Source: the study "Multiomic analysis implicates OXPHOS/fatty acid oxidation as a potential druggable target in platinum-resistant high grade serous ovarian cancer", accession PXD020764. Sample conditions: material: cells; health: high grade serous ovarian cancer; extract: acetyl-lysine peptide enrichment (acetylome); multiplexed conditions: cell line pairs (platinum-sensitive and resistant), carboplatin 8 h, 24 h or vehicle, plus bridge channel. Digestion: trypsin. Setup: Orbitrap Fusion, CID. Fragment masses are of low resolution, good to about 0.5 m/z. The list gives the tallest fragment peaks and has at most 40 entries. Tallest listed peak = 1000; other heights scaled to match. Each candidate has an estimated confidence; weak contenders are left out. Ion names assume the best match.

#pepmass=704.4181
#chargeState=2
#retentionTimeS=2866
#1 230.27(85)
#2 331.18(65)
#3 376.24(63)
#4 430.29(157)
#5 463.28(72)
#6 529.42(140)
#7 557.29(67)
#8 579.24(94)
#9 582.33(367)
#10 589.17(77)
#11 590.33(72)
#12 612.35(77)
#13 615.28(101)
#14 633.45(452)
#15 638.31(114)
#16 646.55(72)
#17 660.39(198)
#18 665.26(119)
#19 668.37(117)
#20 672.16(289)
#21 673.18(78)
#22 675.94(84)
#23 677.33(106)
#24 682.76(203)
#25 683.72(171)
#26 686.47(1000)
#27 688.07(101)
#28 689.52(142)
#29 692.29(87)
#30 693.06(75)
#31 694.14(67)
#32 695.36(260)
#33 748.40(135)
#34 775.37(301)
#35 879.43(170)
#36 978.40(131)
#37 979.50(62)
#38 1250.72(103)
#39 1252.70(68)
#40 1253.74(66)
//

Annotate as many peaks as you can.
376.24 -> y1 | 463.28 -> y2 | 633.45 -> y3 | 748.40 -> y4 | 879.43 -> y5 | 978.40 -> y6 | 331.18 -> b1 | 430.29 -> b2 | 529.42 -> b3 | 660.39 -> b4 | 775.37 -> b5 | 695.36 -> precursor-18^2 | 979.50 -> y6 iso1

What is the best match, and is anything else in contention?
[TMT6plex]-TVVMDK[Acetyl]SK[TMT6plex], confident